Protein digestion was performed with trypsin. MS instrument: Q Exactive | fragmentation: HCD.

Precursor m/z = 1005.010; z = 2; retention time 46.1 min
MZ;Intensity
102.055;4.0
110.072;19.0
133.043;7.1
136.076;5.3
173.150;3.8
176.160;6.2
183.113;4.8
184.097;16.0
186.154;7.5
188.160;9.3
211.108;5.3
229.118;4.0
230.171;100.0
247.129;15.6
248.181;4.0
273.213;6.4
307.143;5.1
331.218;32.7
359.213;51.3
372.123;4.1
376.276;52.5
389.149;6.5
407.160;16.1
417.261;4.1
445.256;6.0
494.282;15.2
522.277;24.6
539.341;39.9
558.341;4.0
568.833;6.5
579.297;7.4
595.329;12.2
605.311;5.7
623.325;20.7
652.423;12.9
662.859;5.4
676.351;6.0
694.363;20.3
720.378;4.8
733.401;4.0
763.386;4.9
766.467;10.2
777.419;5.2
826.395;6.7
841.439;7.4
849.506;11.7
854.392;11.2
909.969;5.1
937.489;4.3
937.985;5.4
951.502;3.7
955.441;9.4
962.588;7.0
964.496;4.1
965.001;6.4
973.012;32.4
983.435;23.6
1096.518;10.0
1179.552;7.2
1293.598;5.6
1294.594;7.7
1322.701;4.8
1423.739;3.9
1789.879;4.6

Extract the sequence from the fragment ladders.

The precursor appears at m/z 1005.010 with charge 2+; its neutral mass is 2008.005 Da.

y series (read from the C-terminus; start 19.018, water plus a proton):
y1 376.276: +357.258 = K(+229.16)
y2 539.341: +163.065 = Y
y3 652.423: +113.082 = L/I
y4 766.467: +114.044 = N
Subtract the last y ion from the whole peptide (MH+): 1242.55 = an unread stretch

Take a proton (1.007) as the start and read the b series from the N-terminus:
b1 359.213: +358.206 = E with the terminal +229.16
b2 522.277: +163.064 = Y
b3 623.325: +101.048 = T
b4 694.363: +71.038 = A
b5 854.392: +160.029 = C(+57.02)
b6 983.435: +129.043 = E
b7 1096.518: +113.083 = L/I

b 1096.518 plus y 766.467 differs from the neutral mass plus two protons by 147.03 = M(+15.99)

Calculated mass 2008.005 Da; matched peptide [TMT6plex]-EYTAC[Carbamidomethyl]ELM[Oxidation]NIYK[TMT6plex]. Telling L from I takes more than these masses.

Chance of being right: 99%
Ions assigned: Imm-E = 102.055 | Imm-C(cam) = 133.043 | Imm-Y = 136.076 | intact tag = 230.171 | a1 = 331.218 | b1 = 359.213 | y1 = 376.276 | a2 = 494.282 | b2 = 522.277 | y2 = 539.341 | a3 = 595.329 | b3-H2O = 605.311 | b3 = 623.325 | y3 = 652.423 | b4-H2O = 676.351 | b4 = 694.363 | y4 = 766.467 | a5 = 826.395 | y5-CH4SO = 849.506 | b5 = 854.392 | a6 = 955.441 | y6-CH4SO = 962.588 | parent-CH4SO++ = 973.012 | b6 = 983.435 | b7 = 1096.518 | b8-CH4SO = 1179.552 | b9-CH4SO = 1293.598 | b9-CH4SO M+1 = 1294.594 | y9-CH4SO = 1322.701 | y10-CH4SO = 1423.739